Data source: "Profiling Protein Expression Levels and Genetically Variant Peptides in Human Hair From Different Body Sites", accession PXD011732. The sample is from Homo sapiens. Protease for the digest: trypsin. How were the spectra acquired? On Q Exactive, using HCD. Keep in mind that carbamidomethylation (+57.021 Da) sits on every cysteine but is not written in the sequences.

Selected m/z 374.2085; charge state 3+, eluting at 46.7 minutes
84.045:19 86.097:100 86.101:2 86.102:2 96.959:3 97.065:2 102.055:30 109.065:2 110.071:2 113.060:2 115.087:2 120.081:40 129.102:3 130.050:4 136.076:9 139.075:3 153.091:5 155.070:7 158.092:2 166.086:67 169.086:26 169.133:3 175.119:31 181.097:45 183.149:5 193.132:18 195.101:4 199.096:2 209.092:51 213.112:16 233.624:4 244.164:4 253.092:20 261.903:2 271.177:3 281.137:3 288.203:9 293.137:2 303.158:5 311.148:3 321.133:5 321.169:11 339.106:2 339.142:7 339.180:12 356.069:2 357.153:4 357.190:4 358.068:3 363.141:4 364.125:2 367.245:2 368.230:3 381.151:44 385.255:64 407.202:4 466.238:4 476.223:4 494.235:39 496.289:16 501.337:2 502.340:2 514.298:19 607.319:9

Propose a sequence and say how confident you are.
DHQLLEPIR
Estimated probability: 0.99
Could also be: -

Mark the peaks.
- y(1) +R, 175.12
- y(2) +I, 288.20
- y(3) +P, 385.26
- y(3)(2+), 193.13
- y(4) +E, 514.30
- b(2) +DH, 253.09
- b(3) +Q, 381.15
- b(4) +L, 494.24
- b(5) +L, 607.32
- y(1)-17, 158.09
- y(2)-17, 271.18
- y(3)-18, 367.25
- y(3)-17, 368.23
- y(4)-18, 496.29
- b(3)-18, 363.14
- b(3)-17, 364.13
- b(4)-18, 476.22
- a(4), 466.24
- Imm-E-18, 84.05
- Imm-L/I, 86.10
- Imm-E, 102.06
- Imm-H, 110.07

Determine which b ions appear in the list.
b2, b3, b4 and b5.

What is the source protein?
Tripartite motif-containing protein 29 (TRIM29, Q14134), residues 210 to 218.